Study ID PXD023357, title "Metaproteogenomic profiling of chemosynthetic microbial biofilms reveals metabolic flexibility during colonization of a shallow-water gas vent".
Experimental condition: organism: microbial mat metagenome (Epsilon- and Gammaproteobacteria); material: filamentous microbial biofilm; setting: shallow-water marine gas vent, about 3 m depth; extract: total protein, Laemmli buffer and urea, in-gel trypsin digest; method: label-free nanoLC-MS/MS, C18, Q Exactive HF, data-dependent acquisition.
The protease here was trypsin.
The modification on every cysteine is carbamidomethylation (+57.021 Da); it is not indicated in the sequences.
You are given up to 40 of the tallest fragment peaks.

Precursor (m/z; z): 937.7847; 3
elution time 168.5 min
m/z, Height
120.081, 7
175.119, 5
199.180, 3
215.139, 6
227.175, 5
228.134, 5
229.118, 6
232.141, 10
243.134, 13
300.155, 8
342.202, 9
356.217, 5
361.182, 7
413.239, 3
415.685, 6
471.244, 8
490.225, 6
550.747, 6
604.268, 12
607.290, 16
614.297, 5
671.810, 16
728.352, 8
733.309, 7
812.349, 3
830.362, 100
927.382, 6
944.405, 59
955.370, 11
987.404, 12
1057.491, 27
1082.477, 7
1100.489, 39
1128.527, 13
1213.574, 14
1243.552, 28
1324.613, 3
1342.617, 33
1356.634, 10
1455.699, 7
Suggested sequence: VGPTMEEDELIQLIDALNPENEEGR (99%)
Chemical formula: C118H191N31O46S
Theoretical neutral mass: 2810.3280 Da
Precursor mass error: +1.5 ppm
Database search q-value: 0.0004
Order not shown by the fragments: V1-Q12
Ions assigned: 175.119 y1, 199.180 internal-LI-CO, 215.139 internal-EL-CO, 227.175 internal-LI, 228.134 internal-LN, 229.118 internal-ID, 232.141 y2, 243.134 internal-EL, 300.155 internal-IDA, 342.202 internal-LID, 356.217 internal-ELI, 361.182 y3, 413.239 internal-LIDA, 415.685 y7²⁺, 471.244 internal-DELI, 490.225 y4, 604.268 y5, 733.309 y6, 812.349 y7-H2O, 830.362 y7, 927.382 y8-NH3, 944.405 y8, 1057.491 y9, 1128.527 y10, 1243.552 y11, 1324.613 b12-H2O, 1342.617 b12, 1356.634 y12, 1455.699 b13